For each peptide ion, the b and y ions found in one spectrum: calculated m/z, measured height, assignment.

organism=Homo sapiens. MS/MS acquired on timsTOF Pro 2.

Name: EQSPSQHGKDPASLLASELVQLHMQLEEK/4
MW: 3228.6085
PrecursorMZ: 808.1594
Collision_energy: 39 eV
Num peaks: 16
276.155 66 y2
345.140 72 b3
514.266 23 y8^2
547.747 57 b10^2
646.341 57 y5
675.308 45 b13^2
777.381 27 y6
792.409 89 y13^2
827.927 86 y14^2
884.469 52 y15^2
914.440 49 y7
984.527 45 y17^2
1027.524 100 y8
1094.486 43 b10
1155.583 25 y9
1496.778 65 y12

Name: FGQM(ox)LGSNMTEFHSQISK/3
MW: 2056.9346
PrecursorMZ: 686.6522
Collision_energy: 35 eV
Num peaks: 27
234.145 22 y2
333.156 42 b3
347.229 23 y3
480.191 28 b4
488.248 29 y8^2
538.772 23 y9^2
562.320 39 y5
593.275 33 b5
650.297 68 b6
699.378 49 y6
704.830 42 y12^2
733.341 79 y13^2
789.883 100 y14^2
792.334 10 b14^2
846.447 29 y7
851.372 9 b8
863.400 38 y15^2
955.940 29 y17^2
956.422 37 b17^2
975.489 8 y8
982.412 9 b9
1076.537 26 y9
1207.578 19 y10
1212.502 4 b11
1408.653 18 y12
1465.674 21 y13
1496.630 27 b13

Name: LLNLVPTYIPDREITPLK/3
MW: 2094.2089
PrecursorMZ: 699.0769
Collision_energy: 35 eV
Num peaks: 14
341.218 64 b3
357.250 38 y3
454.302 20 b4
458.297 14 y4
553.371 52 b5
591.348 53 y10^2
723.404 47 y12^2
762.925 29 b13^2
771.930 100 y13^2
821.464 46 y14^2
935.028 86 y16^2
991.570 30 y17^2
1068.605 14 y9
1181.689 30 y10

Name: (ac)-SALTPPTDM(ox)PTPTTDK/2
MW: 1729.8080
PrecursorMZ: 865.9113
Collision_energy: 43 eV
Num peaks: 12
314.171 79 b3
415.219 85 b4
464.235 84 y4
561.288 100 y5
710.372 8 b7
759.388 44 y7
825.399 53 b8
906.424 88 y8
1122.498 36 y10
1219.551 43 y11
1316.604 42 y12
1417.651 29 y13

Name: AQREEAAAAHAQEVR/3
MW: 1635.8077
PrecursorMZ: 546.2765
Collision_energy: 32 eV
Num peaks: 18
274.187 65 y2
370.196 37 y6^2
378.685 41 b7^2
414.204 100 b8^2
449.723 54 b9^2
518.252 50 b10^2
531.289 30 y4
602.326 13 y5
614.289 5 b5
617.800 51 b12^2
682.321 39 b13^2
685.326 23 b6
739.385 24 y6
756.363 11 b7
810.422 45 y7
827.401 31 b8
881.459 5 y8
898.438 79 b9

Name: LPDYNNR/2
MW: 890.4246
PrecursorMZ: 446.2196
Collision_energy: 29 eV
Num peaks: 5
403.205 72 y3
566.268 21 y4
603.277 61 b5
681.295 56 y5
778.348 100 y6

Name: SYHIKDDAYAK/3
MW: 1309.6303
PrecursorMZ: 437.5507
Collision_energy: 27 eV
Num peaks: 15
381.213 77 y3
388.162 80 b3
405.703 41 y7^2
452.250 6 y4
462.245 69 y8^2
501.246 42 b4
530.775 100 y9^2
567.277 39 y5
582.770 69 b10^2
612.306 69 y10^2
682.304 25 y6
810.399 16 y7
859.394 27 b7
923.483 66 y8
930.432 51 b8

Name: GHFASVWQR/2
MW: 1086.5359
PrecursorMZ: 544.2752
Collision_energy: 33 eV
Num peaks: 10
342.156 100 b3
413.193 42 b4
489.257 71 y3
588.325 63 y4
599.294 44 b6
675.357 54 y5
746.394 89 y6
893.463 85 y7
913.432 52 b8
1030.522 19 y8

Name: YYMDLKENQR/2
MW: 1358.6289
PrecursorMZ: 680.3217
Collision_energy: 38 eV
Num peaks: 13
303.178 37 y2
327.134 53 b2
417.220 24 y3
458.174 33 b3
546.263 62 y4
573.201 55 b4
674.358 78 y5
686.285 27 b5
787.442 43 y6
902.469 35 y7
943.423 28 b7
1033.510 100 y8
1196.573 28 y9

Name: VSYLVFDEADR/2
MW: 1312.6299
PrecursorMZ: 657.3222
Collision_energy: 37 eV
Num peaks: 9
350.171 63 b3
463.255 6 b4
490.226 46 y4
605.253 48 y5
752.321 54 y6
851.389 100 y7
964.473 56 y8
1127.537 31 y9
1214.569 32 y10